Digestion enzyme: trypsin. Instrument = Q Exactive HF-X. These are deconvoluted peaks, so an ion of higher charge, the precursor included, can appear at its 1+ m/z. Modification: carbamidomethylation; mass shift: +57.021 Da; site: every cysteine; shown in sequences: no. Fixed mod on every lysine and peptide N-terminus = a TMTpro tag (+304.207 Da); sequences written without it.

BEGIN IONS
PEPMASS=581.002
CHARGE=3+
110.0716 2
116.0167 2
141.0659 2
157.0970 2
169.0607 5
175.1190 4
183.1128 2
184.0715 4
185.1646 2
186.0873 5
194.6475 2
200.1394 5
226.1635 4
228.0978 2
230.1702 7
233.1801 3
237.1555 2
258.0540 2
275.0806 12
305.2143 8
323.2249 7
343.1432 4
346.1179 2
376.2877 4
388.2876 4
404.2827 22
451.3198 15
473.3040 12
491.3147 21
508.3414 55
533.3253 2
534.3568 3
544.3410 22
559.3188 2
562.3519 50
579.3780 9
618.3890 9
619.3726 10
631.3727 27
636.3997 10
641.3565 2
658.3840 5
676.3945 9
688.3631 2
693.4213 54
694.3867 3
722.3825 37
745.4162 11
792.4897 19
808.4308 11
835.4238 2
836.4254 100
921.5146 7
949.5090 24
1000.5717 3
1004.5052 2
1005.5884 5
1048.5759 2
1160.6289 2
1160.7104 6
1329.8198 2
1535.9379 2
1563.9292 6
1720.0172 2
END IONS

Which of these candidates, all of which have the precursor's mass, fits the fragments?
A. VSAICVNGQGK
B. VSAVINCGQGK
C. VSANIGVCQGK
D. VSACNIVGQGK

VSACNIVGQGK, labeled D.

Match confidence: 0.99
Fragment matches: 451.3198 is y1; 226.1635 is y1 2+; 508.3414 is y2; 636.3997 is y3; 693.4213 is y4; 792.4897 is y5; 404.2827 is b1; 491.3147 is b2; 562.3519 is b3; 722.3825 is b4; 836.4254 is b5; 949.5090 is b6; 1048.5759 is b7; 618.3890 is y3-H2O; 619.3726 is y3-NH3; 676.3945 is y4-NH3; 473.3040 is b2-H2O; 544.3410 is b3-H2O; 376.2877 is a1; 534.3568 is a3; 694.3867 is a4; 808.4308 is a5; 921.5146 is a6; 157.0970 is int. VG; 186.0873 is int. GQ; 275.0806 is int. CN; 346.1179 is int. ACN; 305.2143 is cleaved tag